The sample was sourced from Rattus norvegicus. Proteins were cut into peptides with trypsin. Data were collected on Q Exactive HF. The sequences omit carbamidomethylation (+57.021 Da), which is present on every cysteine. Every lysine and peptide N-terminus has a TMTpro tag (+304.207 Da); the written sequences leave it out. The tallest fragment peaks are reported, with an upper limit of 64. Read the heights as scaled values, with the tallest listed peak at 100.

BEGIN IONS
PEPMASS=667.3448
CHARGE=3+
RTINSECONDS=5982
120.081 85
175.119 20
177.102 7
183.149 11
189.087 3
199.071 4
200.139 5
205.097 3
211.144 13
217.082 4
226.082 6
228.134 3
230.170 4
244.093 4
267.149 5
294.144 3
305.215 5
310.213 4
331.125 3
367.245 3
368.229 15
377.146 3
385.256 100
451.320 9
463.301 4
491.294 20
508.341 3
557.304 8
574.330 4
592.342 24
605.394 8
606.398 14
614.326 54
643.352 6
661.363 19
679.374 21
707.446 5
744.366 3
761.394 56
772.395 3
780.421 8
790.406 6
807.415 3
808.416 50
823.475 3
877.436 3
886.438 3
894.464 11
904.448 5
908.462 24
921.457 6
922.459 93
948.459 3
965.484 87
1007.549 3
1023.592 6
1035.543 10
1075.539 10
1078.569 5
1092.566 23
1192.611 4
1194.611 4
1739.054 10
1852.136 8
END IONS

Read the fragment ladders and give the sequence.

Precursor m/z 667.3448 at 3+ works out to 1999.013 Da neutral mass.

y series (read from the C-terminus; start 19.018, water plus a proton):
y1 175.119: +156.101 = R
y3 385.256: +210.137 = a gap that fits L/I + P (order open)
y5 557.304: +172.048 = a gap that fits D + G (order open)
y6 614.326: +57.022 = G
y7 761.394: +147.068 = F
y8 908.462: +147.068 = F
y9 965.484: +57.022 = G
y10 1078.569: +113.085 = L/I
y11 1192.611: +114.042 = N
The whole peptide (MH+) lies 807.41 above the last y ion, matching a gap of unknown composition

Beginning at a proton (1.007), read the b ions from the N-terminus:
b1 491.294: +490.287 = W with the terminal +304.21
b2 592.342: +101.048 = T
b3 679.374: +87.032 = S
b4 808.416: +129.042 = E
b5 922.459: +114.043 = N
b6 1035.543: +113.084 = L/I
b7 1092.566: +57.023 = G

So far the sequence reads WTSENLGFFG[gap 172.048][gap 210.137]R, with masses in place of the unread parts. Each L may be isoleucine.

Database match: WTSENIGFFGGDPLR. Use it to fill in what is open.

172.048 Da is GD, whose residues add up to 172.048.
210.137 Da is PL, whose residues add up to 210.137.
Whole peptide: calculated 1999.012 Da, measured 1999.013.

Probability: 99%
Peak assignments: 120.081 is imm(F); 175.119 is y1; 177.102 is internal-GF-CO; 183.149 is internal-PL-CO; 189.087 is internal-TS; 199.071 is internal-SE-H2O; 200.139 is internal-NI-CO; 205.097 is internal-GF; 211.144 is internal-PL; 217.082 is internal-SE; 226.082 is internal-EN-H2O; 228.134 is internal-NI; 244.093 is internal-EN; 305.215 is intact tag; 331.125 is internal-SEN; 367.245 is y3-H2O; 368.229 is y3-NH3; 377.146 is internal-FGGD; 385.256 is y3; 463.301 is a1; 491.294 is b1; 557.304 is y5; 574.330 is b2-H2O; 592.342 is b2; 614.326 is y6; 661.363 is b3-H2O; 679.374 is b3; 744.366 is y7-NH3; 761.394 is y7; 780.421 is a4; 790.406 is b4-H2O; 808.416 is b4; 894.464 is a5; 904.448 is b5-H2O; 908.462 is y8; 922.459 is b5; 948.459 is y9-NH3; 965.484 is y9; 1007.549 is a6; 1035.543 is b6; 1075.539 is b7-NH3; 1078.569 is y10; 1092.566 is b7; 1192.611 is y11